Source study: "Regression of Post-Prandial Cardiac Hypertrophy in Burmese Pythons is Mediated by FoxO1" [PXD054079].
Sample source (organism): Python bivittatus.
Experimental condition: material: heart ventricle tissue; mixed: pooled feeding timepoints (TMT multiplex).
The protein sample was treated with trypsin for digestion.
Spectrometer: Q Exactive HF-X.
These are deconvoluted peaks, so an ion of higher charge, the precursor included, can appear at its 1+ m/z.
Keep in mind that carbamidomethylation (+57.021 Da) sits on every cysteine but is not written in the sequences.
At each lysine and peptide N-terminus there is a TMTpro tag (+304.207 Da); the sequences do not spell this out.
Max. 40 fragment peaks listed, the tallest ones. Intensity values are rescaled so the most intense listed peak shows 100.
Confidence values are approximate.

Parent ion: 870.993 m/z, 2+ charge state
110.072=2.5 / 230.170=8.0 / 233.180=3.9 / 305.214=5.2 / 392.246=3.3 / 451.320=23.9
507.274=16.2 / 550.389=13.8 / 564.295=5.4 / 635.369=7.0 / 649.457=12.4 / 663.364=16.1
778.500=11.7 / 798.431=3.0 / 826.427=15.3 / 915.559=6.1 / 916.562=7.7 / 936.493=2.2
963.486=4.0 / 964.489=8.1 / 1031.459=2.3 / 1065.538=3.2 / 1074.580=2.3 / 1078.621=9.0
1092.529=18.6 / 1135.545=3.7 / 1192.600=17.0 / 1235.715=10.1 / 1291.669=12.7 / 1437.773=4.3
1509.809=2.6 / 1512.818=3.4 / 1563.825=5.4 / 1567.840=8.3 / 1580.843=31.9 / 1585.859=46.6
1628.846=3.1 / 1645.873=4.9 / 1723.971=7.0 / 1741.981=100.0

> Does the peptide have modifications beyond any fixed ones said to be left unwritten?
No modifications to list.

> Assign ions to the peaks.
451.320 = y1 | 550.389 = y2 | 649.457 = y3 | 778.500 = y4 | 915.559 = y5 | 1078.621 = y6 | 392.246 = b1 | 507.274 = b2 | 564.295 = b3 | 663.364 = b4 | 826.427 = b5 | 963.486 = b6 | 1092.529 = b7 | 635.369 = a4 | 798.431 = a5 | 110.072 = imm. H | 305.214 = whole tag

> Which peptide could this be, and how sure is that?
SDGVYHEVVK 99%

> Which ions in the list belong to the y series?
y1, y2, y3, y4, y5 and y6.

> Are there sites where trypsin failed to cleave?
Zero missed sites.

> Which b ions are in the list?
b1, b2, b3, b4, b5, b6 and b7.